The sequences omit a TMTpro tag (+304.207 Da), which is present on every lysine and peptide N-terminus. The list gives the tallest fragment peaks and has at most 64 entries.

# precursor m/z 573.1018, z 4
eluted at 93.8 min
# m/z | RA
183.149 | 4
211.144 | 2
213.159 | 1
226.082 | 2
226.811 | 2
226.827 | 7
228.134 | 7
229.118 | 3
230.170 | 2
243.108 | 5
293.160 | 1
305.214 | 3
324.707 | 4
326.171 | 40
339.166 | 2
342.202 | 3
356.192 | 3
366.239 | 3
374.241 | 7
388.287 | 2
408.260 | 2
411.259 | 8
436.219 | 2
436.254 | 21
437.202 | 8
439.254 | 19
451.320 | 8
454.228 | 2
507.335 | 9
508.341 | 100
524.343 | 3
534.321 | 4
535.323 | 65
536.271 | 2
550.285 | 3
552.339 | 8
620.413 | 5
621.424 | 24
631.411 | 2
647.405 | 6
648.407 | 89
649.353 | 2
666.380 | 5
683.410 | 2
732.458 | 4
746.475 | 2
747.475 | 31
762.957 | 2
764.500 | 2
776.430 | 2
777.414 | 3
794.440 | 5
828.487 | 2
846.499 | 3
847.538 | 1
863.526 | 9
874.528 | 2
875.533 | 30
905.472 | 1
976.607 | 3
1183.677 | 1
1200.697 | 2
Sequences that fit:
1. MVIVQPLDLLNQIGK | 99%
PTMs: only the fixed ones
Elemental formula: C92[13C]14H183N21[15N]4O27S
Theoretical neutral mass: 2288.3787 Da
Mass error: -0.3 ppm
Matched intensity: 83%
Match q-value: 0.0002
Protein match: Small ribosomal subunit protein uS9 (rpsI, Q6MQH4)
Protein's organism: Bdellovibrio bacteriovorus
Measured neutral mass: 2288.378 Da
Stretches of unproven order: P6-D8, N11-Q12
Fragment ions: {"PL-28 internal": 183.149, "PL internal": 211.144, "VI internal": 213.159, "VQ internal": 228.134, "LD internal": 229.118, "NQ internal": 243.108, "tag ion": 305.214, "PLD internal": 326.171, "LDL internal": 342.202, "LNQ internal": 356.192, "a1": 408.260, "b1": 436.254, "PLDL internal": 439.254, "y1": 451.320, "QPLD internal": 454.228, "y2": 508.341, "b2": 535.323, "PLDLL internal": 552.339, "a3": 620.413, "y3": 621.424, "b3": 648.407, "PLDLLN internal": 666.380, "y4-17": 732.458, "b4": 747.475, "y11-18^2": 762.957, "y5-17": 846.499, "a5": 847.538, "y5": 863.526, "b5": 875.533, "y6": 976.607, "b8-17": 1183.677, "b8": 1200.697}

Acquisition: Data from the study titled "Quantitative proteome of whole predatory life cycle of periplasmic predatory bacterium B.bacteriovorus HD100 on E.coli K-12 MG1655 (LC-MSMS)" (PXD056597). The sample comes from Bdellovibrio bacteriovorus HD100. Recorded for this sample: strain: HD100 and K-12 MG1655; material: cell pellet; genotype: wild type; medium: Ca/HEPES buffer. Proteins were proteolysed with trypsin. Instrument for these spectra: Orbitrap Fusion Lumos.